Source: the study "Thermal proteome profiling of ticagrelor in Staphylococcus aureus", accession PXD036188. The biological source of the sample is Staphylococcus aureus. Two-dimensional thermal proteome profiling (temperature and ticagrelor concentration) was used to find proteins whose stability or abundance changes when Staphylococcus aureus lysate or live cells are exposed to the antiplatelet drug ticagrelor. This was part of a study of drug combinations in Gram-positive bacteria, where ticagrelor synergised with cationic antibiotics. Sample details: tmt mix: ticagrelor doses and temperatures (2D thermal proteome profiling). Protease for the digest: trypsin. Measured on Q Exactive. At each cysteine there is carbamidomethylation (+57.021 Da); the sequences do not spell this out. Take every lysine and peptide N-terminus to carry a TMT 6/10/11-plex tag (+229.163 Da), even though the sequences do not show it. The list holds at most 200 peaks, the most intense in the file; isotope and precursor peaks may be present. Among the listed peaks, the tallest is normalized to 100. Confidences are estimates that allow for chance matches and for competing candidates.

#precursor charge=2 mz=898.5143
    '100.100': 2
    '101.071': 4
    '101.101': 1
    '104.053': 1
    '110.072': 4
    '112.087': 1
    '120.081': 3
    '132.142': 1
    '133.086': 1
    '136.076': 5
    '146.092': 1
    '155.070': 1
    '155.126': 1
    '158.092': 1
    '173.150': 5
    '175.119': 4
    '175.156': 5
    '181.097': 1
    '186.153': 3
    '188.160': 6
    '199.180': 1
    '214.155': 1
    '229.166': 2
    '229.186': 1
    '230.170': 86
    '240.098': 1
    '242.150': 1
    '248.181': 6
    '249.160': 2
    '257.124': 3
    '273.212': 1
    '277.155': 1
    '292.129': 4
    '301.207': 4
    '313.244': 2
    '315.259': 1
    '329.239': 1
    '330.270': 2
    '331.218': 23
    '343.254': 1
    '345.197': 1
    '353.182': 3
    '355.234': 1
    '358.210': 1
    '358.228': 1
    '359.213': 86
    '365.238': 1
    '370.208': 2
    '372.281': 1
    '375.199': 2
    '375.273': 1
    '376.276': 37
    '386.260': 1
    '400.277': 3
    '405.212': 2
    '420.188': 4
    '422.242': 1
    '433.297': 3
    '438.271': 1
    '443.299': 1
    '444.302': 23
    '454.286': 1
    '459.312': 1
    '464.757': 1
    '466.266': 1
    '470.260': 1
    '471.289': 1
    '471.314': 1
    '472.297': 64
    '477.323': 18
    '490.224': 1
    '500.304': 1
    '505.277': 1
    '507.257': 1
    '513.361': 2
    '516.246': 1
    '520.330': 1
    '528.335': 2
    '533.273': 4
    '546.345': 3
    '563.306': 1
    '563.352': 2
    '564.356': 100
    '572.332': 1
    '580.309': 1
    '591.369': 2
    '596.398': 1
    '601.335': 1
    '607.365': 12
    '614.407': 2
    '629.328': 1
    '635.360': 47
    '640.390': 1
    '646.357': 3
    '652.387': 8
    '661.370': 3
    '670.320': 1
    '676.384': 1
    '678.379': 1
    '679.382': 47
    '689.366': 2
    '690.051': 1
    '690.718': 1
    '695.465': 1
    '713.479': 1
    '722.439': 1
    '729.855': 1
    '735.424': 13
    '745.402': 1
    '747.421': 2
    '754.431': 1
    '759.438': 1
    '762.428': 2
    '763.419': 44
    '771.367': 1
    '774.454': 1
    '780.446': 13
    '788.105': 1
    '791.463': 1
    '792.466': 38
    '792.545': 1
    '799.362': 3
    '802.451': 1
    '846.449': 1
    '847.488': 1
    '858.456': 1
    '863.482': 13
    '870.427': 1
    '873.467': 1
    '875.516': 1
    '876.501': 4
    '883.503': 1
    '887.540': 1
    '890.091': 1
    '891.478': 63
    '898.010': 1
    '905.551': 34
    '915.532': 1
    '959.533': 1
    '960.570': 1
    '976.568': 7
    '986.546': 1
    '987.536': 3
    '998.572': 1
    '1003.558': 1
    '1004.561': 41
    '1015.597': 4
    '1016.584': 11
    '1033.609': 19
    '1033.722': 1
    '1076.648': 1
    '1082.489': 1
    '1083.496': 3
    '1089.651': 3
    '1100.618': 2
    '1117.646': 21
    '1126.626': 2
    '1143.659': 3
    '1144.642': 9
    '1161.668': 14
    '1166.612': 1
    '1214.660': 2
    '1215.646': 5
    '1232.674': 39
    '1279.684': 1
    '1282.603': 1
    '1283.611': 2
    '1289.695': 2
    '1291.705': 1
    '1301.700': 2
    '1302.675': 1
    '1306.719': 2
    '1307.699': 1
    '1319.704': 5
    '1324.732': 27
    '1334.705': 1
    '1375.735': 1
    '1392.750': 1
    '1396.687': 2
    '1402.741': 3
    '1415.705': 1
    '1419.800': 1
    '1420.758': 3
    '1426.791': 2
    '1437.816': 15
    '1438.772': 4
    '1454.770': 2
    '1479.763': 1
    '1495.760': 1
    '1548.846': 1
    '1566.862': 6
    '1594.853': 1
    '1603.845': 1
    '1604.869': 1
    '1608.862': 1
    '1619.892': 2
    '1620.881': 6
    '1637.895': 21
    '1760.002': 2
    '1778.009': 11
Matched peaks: 376.276 = y1+ +K, 477.323 = y2+ +T, 564.356 = y3+ +S, 679.382 = y4+ +D, 792.466 = y5+ +I, 905.551 = y6+ +L, 1033.609 = y7+ +Q, 1161.668 = y8+ +Q, 1324.732 = y9+ +Y, 1437.816 = y10+ +I, 359.213 = b1+ +E, 472.297 = b2+ +I, 635.360 = b3+ +Y, 763.419 = b4+ +Q, 891.478 = b5+ +Q, 1004.561 = b6+ +L, 1117.646 = b7+ +I, 1232.674 = b8+ +D, 1319.704 = b9+ +S, 1420.758 = b10+ +T, 459.312 = y2-H2O+, 546.345 = y3-H2O+, 661.370 = y4-H2O+, 774.454 = y5-H2O+, 887.540 = y6-H2O+, 1015.597 = y7-H2O+, 1016.584 = y7-NH3+, 1143.659 = y8-H2O+, 1144.642 = y8-NH3+, 572.332 = y8-H2O++, 1306.719 = y9-H2O+, 1307.699 = y9-NH3+, 1419.800 = y10-H2O+, 454.286 = b2-H2O+, 745.402 = b4-H2O+, 873.467 = b5-H2O+, 986.546 = b6-H2O+, 987.536 = b6-NH3+, 1100.618 = b7-NH3+, 1214.660 = b8-H2O+, 1215.646 = b8-NH3+, 1301.700 = b9-H2O+, 1302.675 = b9-NH3+, 1402.741 = b10-H2O+, 331.218 = a1+, 444.302 = a2+, 607.365 = a3+, 735.424 = a4+, 863.482 = a5+, 976.568 = a6+, 1089.651 = a7+, 1291.705 = a9+, 1392.750 = a10+, 214.155 = int(QL-CO), 242.150 = int(QL), 249.160 = int(IY-CO), 257.124 = int(QQ), 277.155 = int(IY), 292.129 = int(YQ), 355.234 = int(QLI), 370.208 = int(QQL), 405.212 = int(IYQ), 420.188 = int(YQQ), 470.260 = int(QLID), 533.273 = int(IYQQ), 101.071 = Imm-Q, 136.076 = Imm-Y, 230.170 = whole tag
Candidate sequences:
1) EIYQQLIDSTK, almost certain, 99%
Modified residues: only the fixed ones
Molecular formula: C75[13C]8H136N16[15N]2O25
Precursor error: +0.4 ppm
Bonds covered: 10 of 10
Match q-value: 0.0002
Order not fixed by the main ion series: none